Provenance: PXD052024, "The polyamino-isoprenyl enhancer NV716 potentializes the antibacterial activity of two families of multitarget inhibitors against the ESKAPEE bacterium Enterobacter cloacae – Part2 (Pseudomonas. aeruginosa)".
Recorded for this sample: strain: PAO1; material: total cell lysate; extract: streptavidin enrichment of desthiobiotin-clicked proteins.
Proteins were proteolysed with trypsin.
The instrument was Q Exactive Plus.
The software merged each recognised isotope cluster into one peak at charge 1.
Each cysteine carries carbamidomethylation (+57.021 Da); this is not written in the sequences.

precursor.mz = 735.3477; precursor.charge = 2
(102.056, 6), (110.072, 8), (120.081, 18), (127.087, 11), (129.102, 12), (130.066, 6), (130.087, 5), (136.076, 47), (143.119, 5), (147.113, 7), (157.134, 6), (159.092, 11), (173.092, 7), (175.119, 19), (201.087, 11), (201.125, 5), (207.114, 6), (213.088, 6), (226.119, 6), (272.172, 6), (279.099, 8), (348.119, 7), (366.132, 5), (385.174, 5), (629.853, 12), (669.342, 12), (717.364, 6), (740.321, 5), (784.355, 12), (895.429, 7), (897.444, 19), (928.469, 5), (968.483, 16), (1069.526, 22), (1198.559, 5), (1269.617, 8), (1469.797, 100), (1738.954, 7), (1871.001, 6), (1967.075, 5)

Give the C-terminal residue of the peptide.
Arginine, symbol R.

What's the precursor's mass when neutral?
The value is 1468.681 Da, the product of (m/z − 1.00728) and 2.

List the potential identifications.
EAAETALDFAFER (prob. 99%)

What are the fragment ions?
a1 102.056
imm(F) 120.081
a2 173.092
y1 175.119
b2 201.087
y5 669.342
y6 784.355
y7 897.444
y8 968.483
y9 1069.526
y10 1198.559
y11 1269.617

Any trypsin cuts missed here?
Zero.